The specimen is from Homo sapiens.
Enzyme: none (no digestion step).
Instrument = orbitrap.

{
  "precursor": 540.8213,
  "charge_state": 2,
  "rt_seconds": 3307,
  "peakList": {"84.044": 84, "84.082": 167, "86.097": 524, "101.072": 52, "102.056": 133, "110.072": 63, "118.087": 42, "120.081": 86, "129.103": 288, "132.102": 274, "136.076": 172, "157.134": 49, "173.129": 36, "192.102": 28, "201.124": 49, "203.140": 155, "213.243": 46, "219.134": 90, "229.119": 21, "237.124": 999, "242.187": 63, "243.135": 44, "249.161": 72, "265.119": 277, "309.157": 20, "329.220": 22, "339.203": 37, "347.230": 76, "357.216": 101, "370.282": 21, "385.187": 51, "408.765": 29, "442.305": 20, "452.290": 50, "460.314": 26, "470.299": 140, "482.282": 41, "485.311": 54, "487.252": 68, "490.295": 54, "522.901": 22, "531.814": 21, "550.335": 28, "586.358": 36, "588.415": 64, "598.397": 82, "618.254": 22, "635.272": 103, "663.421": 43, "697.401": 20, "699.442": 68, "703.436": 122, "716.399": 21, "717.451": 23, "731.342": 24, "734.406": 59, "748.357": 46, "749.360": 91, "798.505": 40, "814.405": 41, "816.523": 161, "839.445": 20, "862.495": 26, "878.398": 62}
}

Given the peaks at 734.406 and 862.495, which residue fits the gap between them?
Gap: 128.089 | Match: lysine (K) | Residue mass: 128.095

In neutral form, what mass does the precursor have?
The expression (m/z − 1.00728) × 2 evaluates to 1079.628 Da.

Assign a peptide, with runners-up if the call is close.
* TYIDKLKTV | 0.99

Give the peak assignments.
118.087 is y1 +V, 219.134 is y2 +T, 347.230 is y3 +K, 460.314 is y4 +L, 588.415 is y5 +K, 703.436 is y6 +D, 816.523 is y7 +I, 408.765 is y7(2+), 490.295 is y8(2+) +Y, 265.119 is b2 +TY, 734.406 is b6, 862.495 is b7 +K, 482.282 is b8(2+) +T, 201.124 is y2-18, 329.220 is y3-18, 442.305 is y4-18, 798.505 is y7-18, 716.399 is b6-18, 237.124 is a2, 531.814 is prec-18(2+), 229.119 is internal-ID, 242.187 is internal-KL, 357.216 is internal-IDK, 370.282 is internal-KLK, 470.299 is internal-IDKL, 485.311 is internal-DKLK, 84.082 is imm. K-17, 86.097 is imm. L/I, 136.076 is imm. Y

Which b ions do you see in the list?
b2, b6, b7 and b8.

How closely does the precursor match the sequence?
The m/z calculates to 540.8186, so the error is +5.0 ppm.

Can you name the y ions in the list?
y1, y2, y3, y4, y5, y6, y7 and y8.